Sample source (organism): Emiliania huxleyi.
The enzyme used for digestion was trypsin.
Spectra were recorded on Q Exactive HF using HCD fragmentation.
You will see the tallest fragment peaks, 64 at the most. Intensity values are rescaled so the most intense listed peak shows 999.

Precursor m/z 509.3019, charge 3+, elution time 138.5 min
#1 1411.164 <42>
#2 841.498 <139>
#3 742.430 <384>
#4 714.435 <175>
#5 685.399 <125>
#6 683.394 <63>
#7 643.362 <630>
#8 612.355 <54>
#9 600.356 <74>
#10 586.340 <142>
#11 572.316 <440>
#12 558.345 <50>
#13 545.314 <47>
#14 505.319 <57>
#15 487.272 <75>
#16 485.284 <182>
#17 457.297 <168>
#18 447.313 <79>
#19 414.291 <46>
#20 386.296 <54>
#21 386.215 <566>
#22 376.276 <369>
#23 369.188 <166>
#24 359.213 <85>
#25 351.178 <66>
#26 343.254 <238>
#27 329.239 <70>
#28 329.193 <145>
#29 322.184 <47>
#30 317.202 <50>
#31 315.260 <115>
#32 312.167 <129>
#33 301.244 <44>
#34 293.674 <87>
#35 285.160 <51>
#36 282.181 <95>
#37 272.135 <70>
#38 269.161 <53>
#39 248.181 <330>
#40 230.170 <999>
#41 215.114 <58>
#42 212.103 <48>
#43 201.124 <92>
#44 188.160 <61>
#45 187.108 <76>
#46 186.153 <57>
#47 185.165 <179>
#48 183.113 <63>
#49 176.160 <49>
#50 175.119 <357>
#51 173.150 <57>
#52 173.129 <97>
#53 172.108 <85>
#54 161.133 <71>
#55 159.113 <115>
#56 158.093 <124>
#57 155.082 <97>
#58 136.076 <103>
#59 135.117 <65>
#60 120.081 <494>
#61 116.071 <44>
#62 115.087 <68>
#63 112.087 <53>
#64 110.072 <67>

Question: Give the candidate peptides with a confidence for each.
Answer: [TMT6plex]-LNEGVVISVGPGR
Estimated confidence: 0.99

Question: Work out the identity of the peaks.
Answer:
112.087  immonium R-NH3
155.082  internal GP
158.093  y1-NH3
159.113  internal SV-CO
173.129  internal IS-CO
175.119  y1
183.113  internal IS-H2O
187.108  internal SV
201.124  internal IS
212.103  internal GPG
215.114  y2-NH3
230.170  intact tag
312.167  y3-NH3
315.260  a1
329.193  y3
343.254  b1
369.188  y4-NH3
386.215  y4
457.297  b2
485.284  y5
558.345  a3
572.316  y6
586.340  b3
643.362  b4
685.399  y7
714.435  a5
742.430  b5
841.498  b6

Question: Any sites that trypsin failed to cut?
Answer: None were missed.

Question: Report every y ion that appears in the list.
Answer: y1, y3, y4, y5, y6 and y7.

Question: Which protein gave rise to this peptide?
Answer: Uncharacterized protein (EHUX00137_LOCUS18511, R1CYU7), residues 38 to 50; number of other genes with the same peptide: 1.